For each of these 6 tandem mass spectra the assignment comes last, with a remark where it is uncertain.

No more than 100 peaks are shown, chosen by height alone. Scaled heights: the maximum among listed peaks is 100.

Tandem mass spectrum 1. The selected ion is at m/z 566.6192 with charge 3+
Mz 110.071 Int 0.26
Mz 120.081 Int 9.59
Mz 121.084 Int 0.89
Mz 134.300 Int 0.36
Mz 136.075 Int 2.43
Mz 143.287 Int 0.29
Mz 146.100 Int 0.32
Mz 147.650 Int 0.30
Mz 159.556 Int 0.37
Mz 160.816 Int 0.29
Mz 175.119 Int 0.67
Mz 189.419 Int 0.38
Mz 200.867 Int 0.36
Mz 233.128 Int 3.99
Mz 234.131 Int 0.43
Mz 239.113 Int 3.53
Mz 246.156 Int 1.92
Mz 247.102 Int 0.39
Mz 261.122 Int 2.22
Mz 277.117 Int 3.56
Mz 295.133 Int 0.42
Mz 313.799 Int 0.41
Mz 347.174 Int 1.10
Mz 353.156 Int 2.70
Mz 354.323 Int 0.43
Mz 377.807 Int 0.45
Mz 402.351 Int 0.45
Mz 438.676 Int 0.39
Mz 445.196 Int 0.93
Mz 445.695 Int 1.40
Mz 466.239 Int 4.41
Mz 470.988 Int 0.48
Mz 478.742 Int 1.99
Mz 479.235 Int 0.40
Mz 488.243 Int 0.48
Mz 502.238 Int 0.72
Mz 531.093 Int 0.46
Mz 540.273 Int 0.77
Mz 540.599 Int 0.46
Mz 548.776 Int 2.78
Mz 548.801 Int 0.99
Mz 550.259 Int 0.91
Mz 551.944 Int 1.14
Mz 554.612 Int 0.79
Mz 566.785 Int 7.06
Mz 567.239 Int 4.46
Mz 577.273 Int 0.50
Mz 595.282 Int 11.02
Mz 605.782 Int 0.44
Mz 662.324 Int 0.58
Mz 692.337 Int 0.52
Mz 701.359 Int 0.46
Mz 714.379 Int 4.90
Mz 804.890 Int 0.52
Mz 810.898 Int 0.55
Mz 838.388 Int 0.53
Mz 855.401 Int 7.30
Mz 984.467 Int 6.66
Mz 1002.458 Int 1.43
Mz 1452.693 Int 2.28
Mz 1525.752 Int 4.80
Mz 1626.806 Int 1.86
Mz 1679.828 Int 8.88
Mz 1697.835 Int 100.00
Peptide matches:
1. ATSFLLALEPELEAR with a calcium ion in place of two protons (+37.947 Da) (unlocalised) (unlikely)
Ion assignments:
- 120.081: immonium F
- 121.084: immonium F iso1
- 175.119: y1
- 246.156: y2
- 714.379: y6
- 804.890: y14-H2O++
- 984.467: b9
- 1452.693: b13
- 1525.752: y13
- 1626.806: y14
- 1697.835: prec

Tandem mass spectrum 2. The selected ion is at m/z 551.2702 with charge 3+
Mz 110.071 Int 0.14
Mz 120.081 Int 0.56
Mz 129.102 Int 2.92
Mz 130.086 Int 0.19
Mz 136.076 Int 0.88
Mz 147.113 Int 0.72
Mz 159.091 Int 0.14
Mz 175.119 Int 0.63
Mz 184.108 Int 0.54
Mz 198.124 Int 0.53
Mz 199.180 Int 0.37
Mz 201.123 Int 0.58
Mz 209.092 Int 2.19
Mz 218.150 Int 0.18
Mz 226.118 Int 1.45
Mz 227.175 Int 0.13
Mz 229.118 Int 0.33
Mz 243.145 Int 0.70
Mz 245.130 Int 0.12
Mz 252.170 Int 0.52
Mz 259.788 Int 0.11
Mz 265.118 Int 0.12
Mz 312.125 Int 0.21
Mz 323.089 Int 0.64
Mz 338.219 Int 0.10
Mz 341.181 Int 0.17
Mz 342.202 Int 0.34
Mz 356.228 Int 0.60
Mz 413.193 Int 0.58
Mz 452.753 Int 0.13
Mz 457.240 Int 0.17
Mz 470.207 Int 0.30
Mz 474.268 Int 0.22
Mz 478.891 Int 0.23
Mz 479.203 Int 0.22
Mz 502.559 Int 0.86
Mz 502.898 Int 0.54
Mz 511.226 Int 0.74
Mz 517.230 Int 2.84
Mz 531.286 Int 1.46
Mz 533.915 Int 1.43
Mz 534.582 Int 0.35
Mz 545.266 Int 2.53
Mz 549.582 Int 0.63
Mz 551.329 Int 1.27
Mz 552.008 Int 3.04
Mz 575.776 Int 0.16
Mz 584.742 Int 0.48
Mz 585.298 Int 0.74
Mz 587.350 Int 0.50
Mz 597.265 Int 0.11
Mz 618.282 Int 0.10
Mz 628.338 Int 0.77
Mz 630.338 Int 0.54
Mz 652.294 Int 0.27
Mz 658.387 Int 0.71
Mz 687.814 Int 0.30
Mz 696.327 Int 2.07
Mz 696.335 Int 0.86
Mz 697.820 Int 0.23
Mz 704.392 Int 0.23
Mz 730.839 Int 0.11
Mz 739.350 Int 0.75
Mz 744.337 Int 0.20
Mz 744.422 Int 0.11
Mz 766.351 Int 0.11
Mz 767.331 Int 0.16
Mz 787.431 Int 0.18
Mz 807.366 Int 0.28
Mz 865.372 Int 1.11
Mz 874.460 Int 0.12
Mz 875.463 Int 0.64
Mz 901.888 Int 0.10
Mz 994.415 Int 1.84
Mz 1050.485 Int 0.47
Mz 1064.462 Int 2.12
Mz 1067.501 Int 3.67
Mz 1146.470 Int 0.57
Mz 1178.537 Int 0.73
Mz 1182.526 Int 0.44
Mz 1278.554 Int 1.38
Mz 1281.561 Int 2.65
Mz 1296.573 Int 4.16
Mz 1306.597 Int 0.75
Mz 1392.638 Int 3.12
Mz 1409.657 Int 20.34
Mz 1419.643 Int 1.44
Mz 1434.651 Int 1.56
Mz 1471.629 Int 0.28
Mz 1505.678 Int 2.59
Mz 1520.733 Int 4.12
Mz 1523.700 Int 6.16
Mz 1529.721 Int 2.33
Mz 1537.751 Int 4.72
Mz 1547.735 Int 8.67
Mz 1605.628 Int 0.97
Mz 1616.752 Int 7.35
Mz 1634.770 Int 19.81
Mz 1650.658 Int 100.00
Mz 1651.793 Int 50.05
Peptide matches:
1. NKLNDLEEALQQAK + a calcium ion in place of two protons (+37.947 Da) (site open) (probable)
Ion assignments:
- 129.102: y1-H2O
- 130.086: y1-NH3
- 147.113: y1
- 201.123: y2-NH3
- 218.150: y2
- 226.118: b2-NH3
- 243.145: b2
- 338.219: b3-H2O
- 341.181: b6-NH3++
- 356.228: b3
- 457.240: y4-NH3
- 474.268: y4
- 545.266: prec-H2O+++
- 585.298: b5
- 587.350: y5
- 658.387: y6
- 696.327: y12-H2O++
- 744.337: b13-H2O++
- 787.431: y7
- 865.372: b7
- 994.415: b8
- 1050.485: y9-NH3
- 1067.501: y9
- 1178.537: b10
- 1182.526: y10
- 1278.554: y11-H2O
- 1296.573: y11
- 1306.597: b11
- 1392.638: y12-NH3
- 1409.657: y12
- 1434.651: b12
- 1505.678: b13
- 1520.733: y13-NH3
- 1537.751: y13
- 1651.793: prec

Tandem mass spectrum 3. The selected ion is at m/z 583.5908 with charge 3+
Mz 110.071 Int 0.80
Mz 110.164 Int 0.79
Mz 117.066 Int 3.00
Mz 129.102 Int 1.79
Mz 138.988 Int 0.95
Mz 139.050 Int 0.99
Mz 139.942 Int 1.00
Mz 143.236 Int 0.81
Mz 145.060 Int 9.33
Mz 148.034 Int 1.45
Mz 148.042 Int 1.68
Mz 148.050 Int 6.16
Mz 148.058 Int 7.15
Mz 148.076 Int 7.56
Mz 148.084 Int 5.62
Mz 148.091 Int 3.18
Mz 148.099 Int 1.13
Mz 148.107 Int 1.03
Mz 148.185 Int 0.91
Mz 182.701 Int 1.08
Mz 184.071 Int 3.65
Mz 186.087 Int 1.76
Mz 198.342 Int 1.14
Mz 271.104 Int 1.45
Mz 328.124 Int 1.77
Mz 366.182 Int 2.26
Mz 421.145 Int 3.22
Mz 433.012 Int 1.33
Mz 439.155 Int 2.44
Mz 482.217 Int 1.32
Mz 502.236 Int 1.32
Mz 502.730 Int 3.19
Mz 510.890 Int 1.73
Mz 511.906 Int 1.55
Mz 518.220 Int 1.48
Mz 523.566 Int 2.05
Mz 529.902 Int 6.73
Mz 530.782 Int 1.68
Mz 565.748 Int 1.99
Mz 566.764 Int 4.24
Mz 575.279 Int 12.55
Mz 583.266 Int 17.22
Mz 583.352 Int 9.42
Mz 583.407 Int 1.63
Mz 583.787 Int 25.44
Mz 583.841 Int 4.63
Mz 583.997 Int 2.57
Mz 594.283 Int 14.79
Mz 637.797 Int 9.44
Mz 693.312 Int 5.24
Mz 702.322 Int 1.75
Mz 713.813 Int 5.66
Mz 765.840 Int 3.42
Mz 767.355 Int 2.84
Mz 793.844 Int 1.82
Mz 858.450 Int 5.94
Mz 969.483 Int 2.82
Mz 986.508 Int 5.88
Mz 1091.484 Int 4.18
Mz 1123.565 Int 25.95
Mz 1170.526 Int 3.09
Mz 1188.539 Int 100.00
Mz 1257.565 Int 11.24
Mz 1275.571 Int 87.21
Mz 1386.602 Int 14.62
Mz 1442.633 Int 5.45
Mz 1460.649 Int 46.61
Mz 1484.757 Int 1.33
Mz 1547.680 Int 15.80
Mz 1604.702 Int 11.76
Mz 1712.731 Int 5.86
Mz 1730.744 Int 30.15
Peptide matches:
1. GSGSGQSPSSGQ(deam)HGTGFGR (likely)
2. GSGSGQ(deam)SPSSGQHGTGFGR (unlikely)
The fragments leave the site open.
Ion assignments for the leading candidate:
- 110.071: immonium H
- 117.066: a2
- 145.060: b2
- 184.071: b3-H2O
- 186.087: GQ internal
- 271.104: b4-H2O
- 328.124: b5-H2O
- 366.182: y7++
- 502.730: y10++
- 693.312: y14-H2O++
- 702.322: y14++
- 793.844: y17-H2O++
- 1091.484: y11
- 1170.526: y12-H2O
- 1188.539: y12
- 1257.565: y13-H2O
- 1275.571: y13
- 1386.602: y14-NH3
- 1442.633: y15-H2O
- 1460.649: y15
- 1547.680: y16
- 1604.702: y17

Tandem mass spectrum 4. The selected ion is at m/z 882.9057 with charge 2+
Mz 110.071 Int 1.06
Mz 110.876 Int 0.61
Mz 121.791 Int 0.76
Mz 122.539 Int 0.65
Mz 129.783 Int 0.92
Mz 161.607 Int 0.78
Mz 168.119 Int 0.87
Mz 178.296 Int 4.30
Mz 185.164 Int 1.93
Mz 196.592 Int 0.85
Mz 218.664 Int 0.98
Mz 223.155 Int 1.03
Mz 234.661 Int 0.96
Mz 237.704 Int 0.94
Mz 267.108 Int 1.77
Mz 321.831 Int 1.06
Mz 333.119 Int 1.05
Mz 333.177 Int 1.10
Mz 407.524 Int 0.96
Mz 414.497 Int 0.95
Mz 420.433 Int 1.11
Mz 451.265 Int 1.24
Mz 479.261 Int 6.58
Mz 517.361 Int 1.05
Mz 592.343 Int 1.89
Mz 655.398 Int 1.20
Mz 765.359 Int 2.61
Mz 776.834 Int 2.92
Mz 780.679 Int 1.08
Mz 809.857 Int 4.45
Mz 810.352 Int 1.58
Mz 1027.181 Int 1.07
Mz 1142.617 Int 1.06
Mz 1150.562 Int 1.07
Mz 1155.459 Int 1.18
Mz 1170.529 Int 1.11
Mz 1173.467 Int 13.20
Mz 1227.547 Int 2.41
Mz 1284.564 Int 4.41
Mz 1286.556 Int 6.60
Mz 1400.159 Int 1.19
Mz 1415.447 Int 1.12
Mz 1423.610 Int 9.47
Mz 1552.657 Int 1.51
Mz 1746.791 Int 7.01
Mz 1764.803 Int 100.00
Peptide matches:
1. VIEHIMEDLDTNADK + a sodium ion in place of a proton (+21.982 Da) (site open) (possible)
Ion assignments:
- 110.071: immonium H
- 185.164: a2
- 333.177: y3
- 451.265: a4
- 479.261: b4
- 592.343: b5
- 776.834: y13++
- 809.857: b14++
- 810.352: b14++ iso1
- 1155.459: y10-H2O
- 1173.467: y10
- 1286.556: y11
- 1423.610: y12
- 1552.657: y13
- 1764.803: prec

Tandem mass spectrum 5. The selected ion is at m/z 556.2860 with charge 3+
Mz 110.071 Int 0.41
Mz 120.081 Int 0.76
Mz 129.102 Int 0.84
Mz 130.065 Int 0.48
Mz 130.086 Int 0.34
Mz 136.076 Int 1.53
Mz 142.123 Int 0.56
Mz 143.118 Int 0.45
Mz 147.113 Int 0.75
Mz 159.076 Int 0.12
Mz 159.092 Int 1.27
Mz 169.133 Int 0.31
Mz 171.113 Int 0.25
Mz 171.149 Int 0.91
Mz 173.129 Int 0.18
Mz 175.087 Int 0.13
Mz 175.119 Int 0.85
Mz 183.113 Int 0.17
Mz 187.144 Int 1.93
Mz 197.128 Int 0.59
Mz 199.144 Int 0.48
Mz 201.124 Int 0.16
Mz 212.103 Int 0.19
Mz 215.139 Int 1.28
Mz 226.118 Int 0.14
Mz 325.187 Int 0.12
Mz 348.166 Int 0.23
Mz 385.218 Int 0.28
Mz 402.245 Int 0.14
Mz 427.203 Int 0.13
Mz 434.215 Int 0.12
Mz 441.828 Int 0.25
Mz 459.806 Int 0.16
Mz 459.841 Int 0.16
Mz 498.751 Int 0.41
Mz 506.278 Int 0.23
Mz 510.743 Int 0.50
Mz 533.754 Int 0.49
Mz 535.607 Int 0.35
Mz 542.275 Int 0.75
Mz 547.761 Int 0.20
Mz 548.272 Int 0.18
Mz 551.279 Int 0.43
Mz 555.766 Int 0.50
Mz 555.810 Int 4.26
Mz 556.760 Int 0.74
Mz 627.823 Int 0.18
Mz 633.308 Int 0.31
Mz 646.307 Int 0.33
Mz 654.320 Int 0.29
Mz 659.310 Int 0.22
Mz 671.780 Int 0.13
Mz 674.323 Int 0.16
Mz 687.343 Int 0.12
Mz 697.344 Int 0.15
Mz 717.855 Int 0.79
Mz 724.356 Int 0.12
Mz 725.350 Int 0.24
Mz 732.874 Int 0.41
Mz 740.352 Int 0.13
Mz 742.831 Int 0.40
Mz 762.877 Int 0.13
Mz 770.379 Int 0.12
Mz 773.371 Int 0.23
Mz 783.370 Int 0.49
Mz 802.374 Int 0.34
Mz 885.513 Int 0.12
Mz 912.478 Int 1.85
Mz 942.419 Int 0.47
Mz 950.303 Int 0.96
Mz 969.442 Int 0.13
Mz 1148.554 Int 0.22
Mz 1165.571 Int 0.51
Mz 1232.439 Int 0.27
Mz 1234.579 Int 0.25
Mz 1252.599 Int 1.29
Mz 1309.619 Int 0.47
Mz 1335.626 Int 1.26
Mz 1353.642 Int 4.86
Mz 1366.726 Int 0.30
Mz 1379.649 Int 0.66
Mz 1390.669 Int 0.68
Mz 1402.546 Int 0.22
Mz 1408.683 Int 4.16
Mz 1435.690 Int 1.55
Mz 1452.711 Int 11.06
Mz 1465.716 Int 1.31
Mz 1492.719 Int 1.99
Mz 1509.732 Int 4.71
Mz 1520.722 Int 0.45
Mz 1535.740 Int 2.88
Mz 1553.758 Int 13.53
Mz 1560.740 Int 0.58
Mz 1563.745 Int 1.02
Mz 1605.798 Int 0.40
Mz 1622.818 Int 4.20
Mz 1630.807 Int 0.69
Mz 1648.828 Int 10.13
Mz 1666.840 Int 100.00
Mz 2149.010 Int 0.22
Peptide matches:
1. LTVTSQNLQLENLR plus a calcium ion in place of two protons (+37.947 Da), site not determined (possible)
Ion assignments:
- 175.119: y1
- 187.144: a2
- 197.128: b2-H2O
- 215.139: b2
- 385.218: y3-NH3
- 402.245: y3
- 510.743: y8-NH3++
- 717.855: y12-H2O++
- 1165.571: y9
- 1234.579: y10-H2O
- 1252.599: y10
- 1335.626: y11-H2O
- 1353.642: y11
- 1379.649: b12
- 1435.690: y12-NH3
- 1452.711: y12
- 1492.719: b13
- 1535.740: y13-H2O
- 1553.758: y13
- 1666.840: prec

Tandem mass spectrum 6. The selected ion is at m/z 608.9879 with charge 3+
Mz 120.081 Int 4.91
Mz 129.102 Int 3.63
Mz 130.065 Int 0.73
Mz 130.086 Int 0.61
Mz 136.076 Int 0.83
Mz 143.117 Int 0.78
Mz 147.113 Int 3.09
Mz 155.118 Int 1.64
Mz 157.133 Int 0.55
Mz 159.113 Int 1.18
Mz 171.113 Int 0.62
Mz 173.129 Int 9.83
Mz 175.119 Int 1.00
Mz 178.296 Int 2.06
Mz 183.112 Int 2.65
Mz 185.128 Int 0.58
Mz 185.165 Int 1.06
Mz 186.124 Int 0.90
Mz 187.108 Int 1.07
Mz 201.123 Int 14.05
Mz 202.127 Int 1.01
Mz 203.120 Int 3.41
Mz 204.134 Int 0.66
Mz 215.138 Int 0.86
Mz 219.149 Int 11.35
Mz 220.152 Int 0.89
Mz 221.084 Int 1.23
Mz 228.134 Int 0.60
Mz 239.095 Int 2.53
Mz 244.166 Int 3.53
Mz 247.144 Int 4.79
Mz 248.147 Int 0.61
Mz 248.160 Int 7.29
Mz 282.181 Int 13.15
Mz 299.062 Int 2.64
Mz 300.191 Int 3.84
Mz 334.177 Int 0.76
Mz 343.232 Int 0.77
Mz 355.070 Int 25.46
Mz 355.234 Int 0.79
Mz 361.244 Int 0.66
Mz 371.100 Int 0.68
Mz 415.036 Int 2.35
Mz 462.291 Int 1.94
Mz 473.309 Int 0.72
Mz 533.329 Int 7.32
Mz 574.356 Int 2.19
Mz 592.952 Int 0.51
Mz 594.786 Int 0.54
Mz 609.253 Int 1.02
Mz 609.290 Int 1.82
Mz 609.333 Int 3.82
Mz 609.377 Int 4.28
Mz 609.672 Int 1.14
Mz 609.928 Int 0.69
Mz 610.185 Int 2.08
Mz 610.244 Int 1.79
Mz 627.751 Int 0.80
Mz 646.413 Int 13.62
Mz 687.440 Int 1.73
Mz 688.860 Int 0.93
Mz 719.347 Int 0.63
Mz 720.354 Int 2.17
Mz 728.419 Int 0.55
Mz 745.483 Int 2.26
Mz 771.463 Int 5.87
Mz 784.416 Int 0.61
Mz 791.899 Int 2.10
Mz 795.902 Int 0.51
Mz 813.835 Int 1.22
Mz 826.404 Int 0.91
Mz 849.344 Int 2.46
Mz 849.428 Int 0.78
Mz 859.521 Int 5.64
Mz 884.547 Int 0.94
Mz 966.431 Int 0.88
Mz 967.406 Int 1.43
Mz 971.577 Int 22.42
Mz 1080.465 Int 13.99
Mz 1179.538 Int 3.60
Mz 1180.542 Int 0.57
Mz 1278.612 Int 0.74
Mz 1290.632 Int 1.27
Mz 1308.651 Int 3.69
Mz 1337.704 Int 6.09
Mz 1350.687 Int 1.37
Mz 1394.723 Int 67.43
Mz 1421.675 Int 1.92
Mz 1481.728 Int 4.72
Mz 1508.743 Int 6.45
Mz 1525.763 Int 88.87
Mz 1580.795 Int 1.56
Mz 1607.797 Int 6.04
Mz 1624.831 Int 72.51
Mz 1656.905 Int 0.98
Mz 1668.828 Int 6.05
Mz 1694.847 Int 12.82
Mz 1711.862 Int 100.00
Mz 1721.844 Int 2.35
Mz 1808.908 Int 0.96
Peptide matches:
1. ISVMGGEQAANVLATITK and a sodium ion in place of a proton (+21.982 Da), position not fixed by the fragments (probable)
Ion assignments:
- 129.102: y1-H2O
- 130.086: y1-NH3
- 147.113: y1
- 157.133: LA-CO internal
- 159.113: SV-CO internal
- 173.129: a2
- 183.112: b2-H2O
- 185.128: LA internal
- 187.108: SV internal
- 201.123: b2
- 202.127: b2 iso1
- 215.138: TI internal
- 248.160: y2
- 282.181: b3-H2O
- 300.191: b3
- 343.232: y3-H2O
- 361.244: y3
- 462.291: y4
- 533.329: y5
- 646.413: y6
- 688.860: y14-H2O++
- 745.483: y7
- 859.521: y8
- 966.431: b10
- 1080.465: b11
- 1179.538: b12
- 1180.542: b12 iso1
- 1337.704: y13
- 1394.723: y14
- 1508.743: y15-NH3
- 1525.763: y15
- 1607.797: y16-NH3
- 1624.831: y16
- 1694.847: y17-NH3
- 1711.862: y17

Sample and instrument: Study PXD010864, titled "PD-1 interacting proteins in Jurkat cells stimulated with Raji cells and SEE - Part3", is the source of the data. Organism: Homo sapiens. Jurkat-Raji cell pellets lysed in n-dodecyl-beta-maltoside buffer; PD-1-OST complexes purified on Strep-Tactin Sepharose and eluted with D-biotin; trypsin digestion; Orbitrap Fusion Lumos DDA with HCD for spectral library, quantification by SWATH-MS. Proteolysis was carried out with trypsin. Spectra were acquired on Orbitrap Fusion Lumos. Processing: isotope clusters collapsed and converted to charge 1; other peaks left as measured.